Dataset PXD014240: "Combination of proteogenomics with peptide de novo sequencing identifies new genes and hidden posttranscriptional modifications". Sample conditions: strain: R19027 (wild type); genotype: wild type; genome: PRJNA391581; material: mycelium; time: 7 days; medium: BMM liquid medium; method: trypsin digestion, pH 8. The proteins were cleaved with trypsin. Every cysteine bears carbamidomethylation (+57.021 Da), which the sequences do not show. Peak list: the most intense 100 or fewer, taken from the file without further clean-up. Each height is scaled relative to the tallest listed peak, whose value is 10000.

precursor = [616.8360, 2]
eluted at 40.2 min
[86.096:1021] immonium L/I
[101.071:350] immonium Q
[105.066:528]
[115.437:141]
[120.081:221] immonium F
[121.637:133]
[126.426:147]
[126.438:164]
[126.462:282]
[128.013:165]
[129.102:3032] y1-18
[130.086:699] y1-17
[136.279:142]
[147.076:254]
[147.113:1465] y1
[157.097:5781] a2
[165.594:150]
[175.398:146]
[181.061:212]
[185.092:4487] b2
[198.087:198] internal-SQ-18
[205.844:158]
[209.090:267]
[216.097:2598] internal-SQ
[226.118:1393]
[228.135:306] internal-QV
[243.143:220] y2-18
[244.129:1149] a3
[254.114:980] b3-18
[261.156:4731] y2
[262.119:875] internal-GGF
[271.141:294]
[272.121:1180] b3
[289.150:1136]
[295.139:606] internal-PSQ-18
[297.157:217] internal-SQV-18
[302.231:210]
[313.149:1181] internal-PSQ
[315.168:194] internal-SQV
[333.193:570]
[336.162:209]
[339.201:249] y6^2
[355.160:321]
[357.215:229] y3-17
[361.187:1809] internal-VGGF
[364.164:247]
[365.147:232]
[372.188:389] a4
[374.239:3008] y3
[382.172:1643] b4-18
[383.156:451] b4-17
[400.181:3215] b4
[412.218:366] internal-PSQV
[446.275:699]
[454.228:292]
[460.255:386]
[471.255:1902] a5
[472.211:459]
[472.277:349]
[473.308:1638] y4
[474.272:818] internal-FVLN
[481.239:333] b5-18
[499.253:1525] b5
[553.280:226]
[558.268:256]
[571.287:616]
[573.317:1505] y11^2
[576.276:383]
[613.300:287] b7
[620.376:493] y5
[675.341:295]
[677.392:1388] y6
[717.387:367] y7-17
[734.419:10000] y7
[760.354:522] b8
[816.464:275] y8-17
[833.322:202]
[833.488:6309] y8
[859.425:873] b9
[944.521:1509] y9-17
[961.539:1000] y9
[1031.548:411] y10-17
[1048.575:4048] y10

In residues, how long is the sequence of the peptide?
It has 12 residues.

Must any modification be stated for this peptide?
None to report.

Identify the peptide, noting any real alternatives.
SPSQVGGFVLNK, 0.99

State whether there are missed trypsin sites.
It has none.

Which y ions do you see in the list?
y1, y2, y3, y4, y5, y6, y7, y8, y9, y10 and y11.

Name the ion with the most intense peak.
You are looking at y7 at m/z 734.419, which corresponds to the last 7 residues (GGFVLNK), charge 1+.